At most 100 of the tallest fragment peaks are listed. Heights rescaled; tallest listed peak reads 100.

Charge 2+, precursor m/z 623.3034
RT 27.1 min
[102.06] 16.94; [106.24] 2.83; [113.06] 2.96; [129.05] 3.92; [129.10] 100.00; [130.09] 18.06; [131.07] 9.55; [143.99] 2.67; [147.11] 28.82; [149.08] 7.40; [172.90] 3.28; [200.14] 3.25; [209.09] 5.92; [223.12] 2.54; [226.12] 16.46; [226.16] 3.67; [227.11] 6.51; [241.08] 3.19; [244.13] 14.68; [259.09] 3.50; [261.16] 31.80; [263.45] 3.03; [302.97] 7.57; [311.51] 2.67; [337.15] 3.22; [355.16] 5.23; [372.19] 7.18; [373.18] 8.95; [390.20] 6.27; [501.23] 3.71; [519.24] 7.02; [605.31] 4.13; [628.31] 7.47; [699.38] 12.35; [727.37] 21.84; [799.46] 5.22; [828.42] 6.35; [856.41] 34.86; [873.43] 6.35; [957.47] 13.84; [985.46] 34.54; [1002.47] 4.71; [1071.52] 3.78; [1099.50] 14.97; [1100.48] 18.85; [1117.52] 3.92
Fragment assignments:
mz,ion
147.11,y1 +K
261.16,y2 +N
390.20,y3 +E
519.24,y4 +E
873.43,y8
1002.47,y9 +E
373.18,b3 +SRE
628.31,b6 +PTG
727.37,b7 +V
856.41,b8 +E
985.46,b9 +E
1099.50,b10 +N
129.10,y1-H2O
130.09,y1-NH3
244.13,y2-NH3
372.19,y3-H2O
501.23,y4-H2O
227.11,b2-NH3
699.38,a7
828.42,a8
241.08,EE-H2O internal
259.09,EE internal
102.06,imm(E)
Sequences that fit:
* SREPTGVEENK | 0.90
Modified residues: none
Error: -6.0 ppm
Intensity explained: 75%
Cleavages seen: 7 of 10
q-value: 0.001
Source protein: E3 ubiquitin-protein ligase RBBP6 (RBBP6, Q7Z6E9)
Location: 960-970
Protein's organism: Homo sapiens
Precursor neutral mass: 1244.592 Da
Stretches of unproven order: S1-R2, P4-G6

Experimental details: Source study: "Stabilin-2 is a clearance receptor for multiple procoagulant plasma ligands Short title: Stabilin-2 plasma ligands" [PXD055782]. Taxon: Homo sapiens. Conditions of this sample: material: cultured cells incubated with human plasma; treatment: human plasma and biotin (TurboID proximity labeling); extract: streptavidin pull-down of biotinylated proteins. Digested with trypsin. Run on Q Exactive, fragmented with HCD.